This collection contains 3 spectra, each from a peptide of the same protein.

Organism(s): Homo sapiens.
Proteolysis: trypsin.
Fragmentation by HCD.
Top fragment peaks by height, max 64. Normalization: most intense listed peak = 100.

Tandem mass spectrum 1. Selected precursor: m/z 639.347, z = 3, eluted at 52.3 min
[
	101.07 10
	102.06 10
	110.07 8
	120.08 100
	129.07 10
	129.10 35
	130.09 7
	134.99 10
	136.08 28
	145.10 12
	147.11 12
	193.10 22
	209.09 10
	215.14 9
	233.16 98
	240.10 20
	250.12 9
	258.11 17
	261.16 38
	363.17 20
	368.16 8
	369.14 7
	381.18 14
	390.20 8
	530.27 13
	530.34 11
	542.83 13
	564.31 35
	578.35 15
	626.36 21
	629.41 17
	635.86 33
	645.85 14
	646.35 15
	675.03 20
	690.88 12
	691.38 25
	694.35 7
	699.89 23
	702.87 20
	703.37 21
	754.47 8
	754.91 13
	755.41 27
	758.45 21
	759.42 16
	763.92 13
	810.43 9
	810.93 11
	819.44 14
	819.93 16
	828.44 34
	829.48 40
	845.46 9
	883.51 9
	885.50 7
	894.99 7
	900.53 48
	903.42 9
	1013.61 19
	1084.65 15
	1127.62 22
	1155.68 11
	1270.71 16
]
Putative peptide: FLEQQN(deam)AALAAEVNRLK
Reliability: 99%
Matched peaks: [(101.07, "imm. Q"), (102.06, "imm. E"), (120.08, "imm. F"), (129.10, "y1-18"), (130.09, "y1-17"), (147.11, "y1"), (233.16, "a2"), (240.10, "int EQ-18"), (258.11, "int EQ"), (261.16, "b2"), (390.20, "b3"), (530.34, "y4"), (542.83, "y10(2+)"), (578.35, "y11(2+)"), (629.41, "y5"), (635.86, "y12(2+)"), (690.88, "y13-18(2+)"), (691.38, "y13-17(2+)"), (699.89, "y13(2+)"), (754.91, "y14-18(2+)"), (755.41, "y14-17(2+)"), (758.45, "y6"), (763.92, "y14(2+)"), (819.44, "y15-18(2+)"), (819.93, "y15-17(2+)"), (828.44, "y15(2+)"), (829.48, "y7"), (883.51, "y8-17"), (900.53, "y8"), (903.42, "b8"), (1013.61, "y9"), (1084.65, "y10"), (1155.68, "y11"), (1270.71, "y12")]

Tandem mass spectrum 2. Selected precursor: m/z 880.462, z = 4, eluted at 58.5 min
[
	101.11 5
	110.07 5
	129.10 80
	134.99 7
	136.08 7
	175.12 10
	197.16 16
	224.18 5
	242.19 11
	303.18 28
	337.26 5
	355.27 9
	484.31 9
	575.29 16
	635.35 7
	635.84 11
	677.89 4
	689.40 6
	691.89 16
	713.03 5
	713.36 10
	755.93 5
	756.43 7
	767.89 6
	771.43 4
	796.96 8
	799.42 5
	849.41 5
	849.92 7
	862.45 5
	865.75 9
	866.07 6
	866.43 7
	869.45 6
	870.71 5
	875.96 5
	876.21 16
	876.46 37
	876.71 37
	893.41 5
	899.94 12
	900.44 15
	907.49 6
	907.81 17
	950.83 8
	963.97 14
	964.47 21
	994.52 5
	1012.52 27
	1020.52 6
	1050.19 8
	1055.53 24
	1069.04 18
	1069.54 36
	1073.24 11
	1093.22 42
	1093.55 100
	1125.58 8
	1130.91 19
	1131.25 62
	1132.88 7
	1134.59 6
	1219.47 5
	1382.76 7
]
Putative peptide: KLLEGEESRINLPIQTYSALNFRETSPEQR
Reliability: 99%
Matched peaks: [(101.11, "a1"), (136.08, "imm. Y"), (175.12, "y1"), (224.18, "b2-18"), (242.19, "b2"), (303.18, "y2"), (337.26, "b3-18"), (355.27, "b3"), (484.31, "b4"), (575.29, "y9(2+)"), (635.35, "b11(2+)"), (691.89, "b12(2+)"), (713.03, "y18(3+)"), (713.36, "y18(3+) iso1"), (767.89, "y13(2+)"), (771.43, "a7"), (796.96, "b14(2+)"), (799.42, "b7"), (849.41, "y14(2+)"), (849.92, "y14(2+) iso1"), (875.96, "parent-18(4+)"), (876.21, "parent-17(4+)"), (876.46, "parent-17(4+) iso1"), (876.71, "parent-17(4+) iso2"), (899.94, "y15(2+)"), (900.44, "y15(2+) iso1"), (907.49, "y23(3+)"), (907.81, "y23(3+) iso1"), (963.97, "y16(2+)"), (964.47, "y16(2+) iso1"), (1012.52, "y26(3+)"), (1020.52, "y17(2+)"), (1055.53, "y27(3+)"), (1069.04, "y18(2+)"), (1069.54, "y18(2+) iso1"), (1093.22, "y28(3+)"), (1093.55, "y28(3+) iso1"), (1125.58, "y19(2+)"), (1130.91, "y29(3+)"), (1131.25, "y29(3+) iso1"), (1382.76, "b12")]

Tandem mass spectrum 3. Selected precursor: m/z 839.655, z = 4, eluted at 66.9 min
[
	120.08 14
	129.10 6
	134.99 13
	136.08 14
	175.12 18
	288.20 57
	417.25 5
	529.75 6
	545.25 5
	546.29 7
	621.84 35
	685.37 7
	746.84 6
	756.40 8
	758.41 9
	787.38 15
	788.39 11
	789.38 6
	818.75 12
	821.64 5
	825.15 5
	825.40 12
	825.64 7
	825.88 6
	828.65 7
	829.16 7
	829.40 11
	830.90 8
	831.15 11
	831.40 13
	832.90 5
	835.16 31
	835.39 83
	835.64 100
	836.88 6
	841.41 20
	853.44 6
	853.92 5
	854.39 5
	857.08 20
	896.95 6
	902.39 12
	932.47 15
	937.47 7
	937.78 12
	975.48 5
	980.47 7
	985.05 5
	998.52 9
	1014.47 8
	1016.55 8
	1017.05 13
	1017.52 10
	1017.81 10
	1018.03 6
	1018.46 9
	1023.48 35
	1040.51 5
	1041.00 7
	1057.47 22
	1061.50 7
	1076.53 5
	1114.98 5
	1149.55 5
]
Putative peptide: QMRELEDRFASEASGYQDNIARLEEEIR
Reliability: 99%
Matched peaks: [(120.08, "imm. F"), (136.08, "imm. Y"), (175.12, "y1"), (288.20, "y2"), (417.25, "y3"), (529.75, "b8(2+)"), (545.25, "b4"), (546.29, "y4"), (621.84, "y10(2+)"), (746.84, "b12(2+)"), (787.38, "b6"), (818.75, "y21(3+)"), (825.88, "b14(2+)"), (835.16, "parent-18(4+)"), (835.39, "parent-17(4+)"), (835.64, "parent-17(4+) iso1"), (853.44, "y14(2+)"), (854.39, "b15(2+)"), (857.08, "y22(3+)"), (896.95, "y15(2+)"), (902.39, "b7"), (932.47, "y16(2+)"), (937.78, "y24(3+)"), (980.47, "b25(3+)"), (998.52, "y8-17"), (1023.48, "b26(3+)"), (1040.51, "y18(2+)"), (1057.47, "b18(2+)"), (1076.53, "y27(3+)"), (1149.55, "y20(2+)")]

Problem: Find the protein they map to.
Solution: Desmin (DES, P17661).

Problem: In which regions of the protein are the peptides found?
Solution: FLEQQNAALAAEVNRLK (128-144), QMRELEDRFASEASGYQDNIARLEEEIR (348-375), KLLEGEESRINLPIQTYSALNFRETSPEQR (407-436).

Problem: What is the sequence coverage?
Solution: Sequence coverage is 16% (75 of 470 residues).